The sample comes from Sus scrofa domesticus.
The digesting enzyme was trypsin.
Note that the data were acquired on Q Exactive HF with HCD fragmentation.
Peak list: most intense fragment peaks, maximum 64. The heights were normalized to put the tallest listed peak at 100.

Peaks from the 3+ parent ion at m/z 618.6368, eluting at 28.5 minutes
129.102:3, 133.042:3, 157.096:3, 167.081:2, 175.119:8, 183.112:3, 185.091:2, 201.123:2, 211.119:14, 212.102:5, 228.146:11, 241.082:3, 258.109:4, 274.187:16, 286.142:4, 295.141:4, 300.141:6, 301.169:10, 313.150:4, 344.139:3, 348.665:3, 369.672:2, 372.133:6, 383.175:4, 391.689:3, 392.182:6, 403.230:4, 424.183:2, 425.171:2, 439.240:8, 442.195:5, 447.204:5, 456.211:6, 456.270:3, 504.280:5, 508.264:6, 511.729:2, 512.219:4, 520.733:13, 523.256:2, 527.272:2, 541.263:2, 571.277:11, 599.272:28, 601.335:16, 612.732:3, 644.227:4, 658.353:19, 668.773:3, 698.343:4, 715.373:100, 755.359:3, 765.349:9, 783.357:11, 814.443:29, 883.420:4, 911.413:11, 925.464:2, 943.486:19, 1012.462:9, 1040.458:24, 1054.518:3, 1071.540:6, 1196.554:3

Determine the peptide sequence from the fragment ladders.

The precursor is at m/z 618.6368, its charge is 3+, and its neutral mass is 1852.889 Da.

We read the y series from the C-terminus, starting from water plus a proton (19.018):
y1 175.119: +156.101 = R
y2 274.187: +99.068 = V
y3 403.230: +129.043 = E
y4 504.280: +101.050 = T
y5 601.335: +97.055 = P
y6 658.353: +57.018 = G
y7 715.373: +57.020 = G
y8 814.443: +99.070 = V
y9 943.486: +129.043 = E
y10 1071.540: +128.054 = Q
Last y -> MH+ (whole peptide): 782.36 = a gap of unknown composition

b ladder, read from the N-terminal end, beginning with a proton (1.007):
b2 228.146: +227.139 = possibly A + R, or L/I + N, or Q + V
b4 439.240: +211.094 = possibly N + P
b5 599.272: +160.032 = C(+57.02)
b7 783.357: +184.085 = possibly P + S
b8 911.413: +128.056 = Q
b9 1040.458: +129.045 = E
b 1196.554: +156.096 = possibly R, or G + V

Together the steps give {227.139}{211.094}C[+57.0215]{184.085}QEVGGPTEVR, with each open stretch written as its mass.

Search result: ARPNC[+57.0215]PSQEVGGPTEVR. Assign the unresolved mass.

227.139 = AR (calculated 227.138)
211.094 = PN (calculated 211.096)
184.085 = PS (calculated 184.085)
Total: 1852.885 Da calculated, 1852.889 Da from the precursor.

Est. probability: 99%
Fragment annotation:
| m/z | ion |
|---|---|
| 129.102 | internal-VG-28 |
| 133.042 | C(cam) immonium |
| 157.096 | internal-VG |
| 167.081 | internal-PS-18 |
| 175.119 | y1 |
| 185.091 | internal-PS |
| 211.119 | b2-17 |
| 212.102 | internal-PN |
| 228.146 | b2 |
| 258.109 | internal-QE |
| 274.187 | y2 |
| 286.142 | internal-EVG |
| 295.141 | internal-PSQ-18 |
| 300.141 | b5(2+) |
| 301.169 | y5(2+) |
| 313.150 | internal-PSQ |
| 348.665 | b6(2+) |
| 372.133 | internal-PNC[+57.0215] |
| 383.175 | b7-18(2+) |
| 392.182 | b7(2+) |
| 403.230 | y3 |
| 439.240 | b4 |
| 442.195 | internal-PSQE |
| 447.204 | b8-18(2+) |
| 456.211 | b8(2+) |
| 504.280 | y4 |
| 511.729 | b9-18(2+) |
| 512.219 | b9-17(2+) |
| 520.733 | b9(2+) |
| 527.272 | y10-18(2+) |
| 541.263 | internal-PSQEV |
| 571.277 | y11-17(2+) |
| 599.272 | b5 |
| 601.335 | y5 |
| 658.353 | y6 |
| 698.343 | y7-17 |
| 715.373 | y7 |
| 755.359 | a7 |
| 765.349 | y14(2+) |
| 783.357 | b7 |
| 814.443 | y8 |
| 883.420 | y16-17(2+) |
| 911.413 | b8 |
| 943.486 | y9 |
| 1012.462 | a9 |
| 1040.458 | b9 |
| 1054.518 | y10-17 |
| 1071.540 | y10 |
| 1196.554 | b11 |